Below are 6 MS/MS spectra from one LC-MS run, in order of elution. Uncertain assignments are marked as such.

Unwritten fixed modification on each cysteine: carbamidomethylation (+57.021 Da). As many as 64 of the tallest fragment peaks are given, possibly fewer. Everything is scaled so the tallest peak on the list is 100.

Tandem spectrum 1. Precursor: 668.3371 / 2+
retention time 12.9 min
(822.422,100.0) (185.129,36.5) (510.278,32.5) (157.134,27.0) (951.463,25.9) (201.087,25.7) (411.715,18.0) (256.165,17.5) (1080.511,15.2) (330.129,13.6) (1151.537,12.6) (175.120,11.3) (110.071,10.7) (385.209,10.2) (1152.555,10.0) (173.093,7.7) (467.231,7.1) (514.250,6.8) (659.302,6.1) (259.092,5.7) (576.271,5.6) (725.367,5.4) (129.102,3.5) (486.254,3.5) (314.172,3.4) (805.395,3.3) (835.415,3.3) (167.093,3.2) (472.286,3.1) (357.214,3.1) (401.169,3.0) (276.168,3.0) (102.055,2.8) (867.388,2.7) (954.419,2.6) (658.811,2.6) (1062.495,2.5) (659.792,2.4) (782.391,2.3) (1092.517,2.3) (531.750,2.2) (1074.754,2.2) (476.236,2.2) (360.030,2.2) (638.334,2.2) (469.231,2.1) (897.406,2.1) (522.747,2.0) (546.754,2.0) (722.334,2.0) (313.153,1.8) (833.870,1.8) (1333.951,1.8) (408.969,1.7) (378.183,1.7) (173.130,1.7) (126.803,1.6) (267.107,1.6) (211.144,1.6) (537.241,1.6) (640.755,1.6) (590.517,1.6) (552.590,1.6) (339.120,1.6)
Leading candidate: ALAEEPSQPHTR
Assignment confidence: 99%
Not ruled out: none in contention
Mass error: +1.3 ppm
Source protein: Rho guanine nucleotide exchange factor 16 (ARHGEF16, Q5VV41)
Organism: Homo sapiens
Neutral mass: 1334.660 Da
Marked peaks:
  102.055 immonium E
  110.071 immonium H
  157.134 a2
  173.093 int. AE-CO
  175.120 y1
  185.129 b2
  201.087 int. AE
  256.165 b3
  259.092 int. EE
  276.168 y2
  313.153 int. PSQ
  314.172 int. LAE
  330.129 int. AEE
  357.214 a4
  385.209 b4
  411.715 y7++
  467.231 y8-H2O++
  476.236 y8++
  486.254 a5
  510.278 y4
  514.250 b5
  531.750 y9-H2O++
  576.271 y10++
  638.334 y5
  725.367 y6
  805.395 y7-NH3
  822.422 y7
  951.463 y8
  1062.495 y9-H2O
  1080.511 y9
  1151.537 y10

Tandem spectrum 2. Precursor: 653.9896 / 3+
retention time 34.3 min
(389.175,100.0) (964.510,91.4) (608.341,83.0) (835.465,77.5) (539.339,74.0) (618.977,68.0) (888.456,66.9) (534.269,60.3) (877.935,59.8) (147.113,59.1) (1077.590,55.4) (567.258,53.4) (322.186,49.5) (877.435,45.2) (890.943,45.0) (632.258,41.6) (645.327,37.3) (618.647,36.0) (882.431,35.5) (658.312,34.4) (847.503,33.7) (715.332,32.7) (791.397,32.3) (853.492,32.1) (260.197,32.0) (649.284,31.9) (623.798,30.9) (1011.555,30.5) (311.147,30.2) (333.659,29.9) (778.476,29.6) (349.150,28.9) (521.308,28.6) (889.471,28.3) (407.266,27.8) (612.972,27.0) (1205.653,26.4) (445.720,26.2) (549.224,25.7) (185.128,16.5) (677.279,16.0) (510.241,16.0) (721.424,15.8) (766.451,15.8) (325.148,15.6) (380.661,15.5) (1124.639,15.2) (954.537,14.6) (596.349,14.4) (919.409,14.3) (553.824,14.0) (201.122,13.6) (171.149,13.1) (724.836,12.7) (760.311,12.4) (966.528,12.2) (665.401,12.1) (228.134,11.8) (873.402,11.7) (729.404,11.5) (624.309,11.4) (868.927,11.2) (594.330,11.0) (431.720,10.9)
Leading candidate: (ac)-M(ox)QNWHQLENLSNFIK
Assignment confidence: 90%
Not ruled out: none in contention
Mass error: +8.2 ppm
Source protein: Calponin-2 (CNN2, Q99439)
Organism: Homo sapiens
Neutral mass: 1958.947 Da
Marked peaks:
  147.113 y1
  260.197 y2
  349.150 int. SNF
  407.266 y3
  521.308 y4
  594.330 y10-H2O++
  608.341 y5
  721.424 y6
  835.465 y7
  877.435 y14-NH3++
  877.935 y14-NH3++ iso1
  964.510 y8
  1077.590 y9
  1205.653 y10

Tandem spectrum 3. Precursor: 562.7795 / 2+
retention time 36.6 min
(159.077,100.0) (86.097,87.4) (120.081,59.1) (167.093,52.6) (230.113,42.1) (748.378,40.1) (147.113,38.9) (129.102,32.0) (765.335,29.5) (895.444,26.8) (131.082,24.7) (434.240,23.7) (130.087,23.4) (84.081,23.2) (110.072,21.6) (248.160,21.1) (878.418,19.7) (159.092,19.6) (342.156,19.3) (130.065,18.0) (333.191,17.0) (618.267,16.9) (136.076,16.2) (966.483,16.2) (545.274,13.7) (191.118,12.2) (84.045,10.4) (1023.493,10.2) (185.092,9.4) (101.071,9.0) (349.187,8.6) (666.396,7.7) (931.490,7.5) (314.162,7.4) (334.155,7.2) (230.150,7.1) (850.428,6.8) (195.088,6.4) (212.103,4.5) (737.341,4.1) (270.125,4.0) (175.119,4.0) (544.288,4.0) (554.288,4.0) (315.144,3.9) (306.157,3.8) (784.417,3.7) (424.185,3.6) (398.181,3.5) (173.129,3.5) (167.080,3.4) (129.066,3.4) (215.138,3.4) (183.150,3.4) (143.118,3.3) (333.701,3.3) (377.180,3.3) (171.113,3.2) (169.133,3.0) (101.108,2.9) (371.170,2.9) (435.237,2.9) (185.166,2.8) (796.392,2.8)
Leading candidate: TGAFWQTWK
Assignment confidence: 99%
Not ruled out: none in contention
Mass error: -0.6 ppm
Source protein: Pre-mRNA-splicing factor SYF1 (XAB2, Q9HCS7)
Organism: Homo sapiens
Neutral mass: 1123.544 Da
Marked peaks:
  84.045 immonium Q-NH3
  84.081 immonium K-NH3
  101.071 immonium Q
  101.108 immonium K
  120.081 immonium F
  129.066 int. GA
  129.102 y1-H2O
  130.087 y1-NH3
  131.082 a2
  147.113 y1
  159.077 b2
  159.092 immonium W
  212.103 b3-H2O
  230.113 b3
  306.157 int. FW-CO
  315.144 int. WQ
  333.191 y2
  334.155 int. FW
  349.187 a4
  377.180 b4
  434.240 y3
  544.288 y4-H2O
  545.274 y4-NH3
  748.378 y5
  878.418 y6-NH3
  895.444 y6
  966.483 y7

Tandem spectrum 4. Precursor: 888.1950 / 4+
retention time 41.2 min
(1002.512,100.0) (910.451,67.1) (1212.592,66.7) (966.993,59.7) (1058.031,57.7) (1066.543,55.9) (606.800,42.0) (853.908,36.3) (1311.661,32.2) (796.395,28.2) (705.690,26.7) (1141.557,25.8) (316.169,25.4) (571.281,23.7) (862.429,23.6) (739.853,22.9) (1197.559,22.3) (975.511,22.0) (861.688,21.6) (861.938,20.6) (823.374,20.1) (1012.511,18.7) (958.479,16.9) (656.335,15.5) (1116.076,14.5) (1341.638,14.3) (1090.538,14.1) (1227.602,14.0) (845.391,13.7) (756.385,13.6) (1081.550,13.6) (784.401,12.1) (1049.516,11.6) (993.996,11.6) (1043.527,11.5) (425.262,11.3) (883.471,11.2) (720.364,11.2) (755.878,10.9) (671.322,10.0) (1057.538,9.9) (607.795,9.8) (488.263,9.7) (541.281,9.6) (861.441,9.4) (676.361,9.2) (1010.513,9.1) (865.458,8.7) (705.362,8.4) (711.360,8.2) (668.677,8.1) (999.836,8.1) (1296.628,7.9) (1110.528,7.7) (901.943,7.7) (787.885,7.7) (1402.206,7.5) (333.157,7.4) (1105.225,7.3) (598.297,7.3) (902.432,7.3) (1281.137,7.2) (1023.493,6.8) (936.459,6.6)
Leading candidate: (carb)-MALIQM(ox)GSVEEAVQALIDLHNHDLGENHHLR
Assignment confidence: 45%
Not ruled out: (carb)-M(ox)ALIQMGSVEEAVQALIDLHNHDLGENHHLR [40%]
The fragments leave the site open.
Source protein: Polypyrimidine tract-binding protein 1 (PTBP1, P26599)
Organism: Homo sapiens
Neutral mass: 3548.751 Da
Marked peaks, assuming the first:
  425.262 y3
  488.263 y8++
  668.677 y17+++
  671.322 y11++
  676.361 y5
  711.360 y18+++
  739.853 y12++
  787.885 y13-NH3++
  796.395 y13++
  853.908 y14++
  862.429 y7
  901.943 y15-NH3++
  910.451 y15++
  958.479 y8-NH3
  966.993 y16++
  975.511 y8
  993.996 y17-NH3++
  1002.512 y17++
  1057.538 y18-H2O++
  1058.031 y18-NH3++
  1066.543 y18++
  1090.538 y9
  1116.076 y19++
  1227.602 y10
  1341.638 y11
  1402.206 y25++

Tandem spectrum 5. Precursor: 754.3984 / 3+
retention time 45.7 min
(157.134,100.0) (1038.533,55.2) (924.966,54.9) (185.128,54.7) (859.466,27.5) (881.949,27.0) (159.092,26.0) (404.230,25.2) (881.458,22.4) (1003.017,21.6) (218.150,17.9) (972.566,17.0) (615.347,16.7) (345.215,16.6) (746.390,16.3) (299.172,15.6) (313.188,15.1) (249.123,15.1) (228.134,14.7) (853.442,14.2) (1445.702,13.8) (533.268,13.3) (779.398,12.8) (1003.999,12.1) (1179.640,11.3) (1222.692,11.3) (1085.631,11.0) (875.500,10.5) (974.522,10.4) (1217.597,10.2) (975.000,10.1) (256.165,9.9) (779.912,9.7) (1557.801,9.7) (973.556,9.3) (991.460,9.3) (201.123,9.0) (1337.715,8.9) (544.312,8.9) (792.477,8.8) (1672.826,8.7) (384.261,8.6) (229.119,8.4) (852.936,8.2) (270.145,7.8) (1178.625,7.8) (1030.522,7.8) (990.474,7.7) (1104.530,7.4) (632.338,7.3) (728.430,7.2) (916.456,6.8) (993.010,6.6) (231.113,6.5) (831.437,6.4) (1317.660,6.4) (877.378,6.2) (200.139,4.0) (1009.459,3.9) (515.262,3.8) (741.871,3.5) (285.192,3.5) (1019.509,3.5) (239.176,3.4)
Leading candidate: AIAGVSGFGYDHLILNVEWAK selected as M+1
Assignment confidence: 90%
Not ruled out: none in contention
Source protein: Eukaryotic translation initiation factor 3 subunit G (EIF3G, O75821)
Organism: Homo sapiens
Neutral mass: 2260.173 Da (M+1 peak)
Marked peaks:
  157.134 a2
  159.092 immonium W
  185.128 b2
  200.139 y2-H2O
  201.123 y2-NH3
  218.150 y2
  228.134 int. LN
  229.119 int. VE
  256.165 b3
  285.192 a4
  313.188 b4
  404.230 y3
  515.262 y4-H2O
  533.268 y4
  632.338 y5
  746.390 y6
  779.398 y13++
  852.936 y14++
  853.442 y14++ iso1
  859.466 y7
  881.458 y15++
  916.456 y16-NH3++
  924.966 y16++
  972.566 y8
  1003.017 y18++
  1038.533 y19++
  1085.631 y9
  1222.692 y10
  1337.715 y11
  1557.801 y13

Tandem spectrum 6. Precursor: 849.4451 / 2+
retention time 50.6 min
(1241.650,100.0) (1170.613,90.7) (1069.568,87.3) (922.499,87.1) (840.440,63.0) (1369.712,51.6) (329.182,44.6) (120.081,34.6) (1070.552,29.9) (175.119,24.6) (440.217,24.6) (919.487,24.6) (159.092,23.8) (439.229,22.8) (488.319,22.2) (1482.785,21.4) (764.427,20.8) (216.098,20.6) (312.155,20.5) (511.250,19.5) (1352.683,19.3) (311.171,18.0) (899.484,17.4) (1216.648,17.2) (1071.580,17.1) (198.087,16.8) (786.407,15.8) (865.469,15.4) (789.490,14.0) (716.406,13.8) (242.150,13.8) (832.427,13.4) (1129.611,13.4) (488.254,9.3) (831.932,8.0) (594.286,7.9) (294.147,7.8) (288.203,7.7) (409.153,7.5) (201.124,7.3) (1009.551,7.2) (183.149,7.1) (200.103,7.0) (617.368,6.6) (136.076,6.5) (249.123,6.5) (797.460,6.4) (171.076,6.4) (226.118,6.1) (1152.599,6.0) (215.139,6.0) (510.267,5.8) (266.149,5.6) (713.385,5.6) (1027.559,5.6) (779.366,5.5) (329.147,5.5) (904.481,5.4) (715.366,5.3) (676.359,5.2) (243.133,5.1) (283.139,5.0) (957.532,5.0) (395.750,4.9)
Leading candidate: QSLQATFGTFESILR
Assignment confidence: 99%
Not ruled out: none in contention
Mass error: -1.6 ppm
Source protein: Cytoskeleton-associated protein 4 (CKAP4, Q07065)
Organism: Homo sapiens
Neutral mass: 1696.876 Da
Marked peaks:
  120.081 immonium F
  175.119 y1
  198.087 b2-H2O
  200.103 int. QA
  201.124 int. SL
  216.098 b2
  242.150 int. LQ
  249.123 int. TF
  288.203 y2
  311.171 b3-H2O
  312.155 b3-NH3
  329.182 b3
  439.229 b4-H2O
  440.217 b4-NH3
  488.319 y4
  510.267 b5-H2O
  511.250 b5-NH3
  617.368 y5
  676.359 y12-H2O++
  764.427 y6
  840.440 parent-H2O++
  865.469 y7
  904.481 y8-H2O
  922.499 y8
  1069.568 y9
  1152.599 y10-H2O
  1170.613 y10
  1241.650 y11
  1352.683 y12-NH3
  1369.712 y12
  1482.785 y13

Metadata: The biological material was derived from Homo sapiens. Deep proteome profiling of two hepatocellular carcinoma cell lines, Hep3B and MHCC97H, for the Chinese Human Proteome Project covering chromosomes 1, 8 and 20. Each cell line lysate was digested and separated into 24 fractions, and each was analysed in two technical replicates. Experimental condition: run type: fraction series; strain: Hep3B; material: cells; health: hepatocellular carcinoma; method: Q Exactive, data-dependent LC-MS/MS; fraction: fraction 16. Peptides were fragmented with HCD.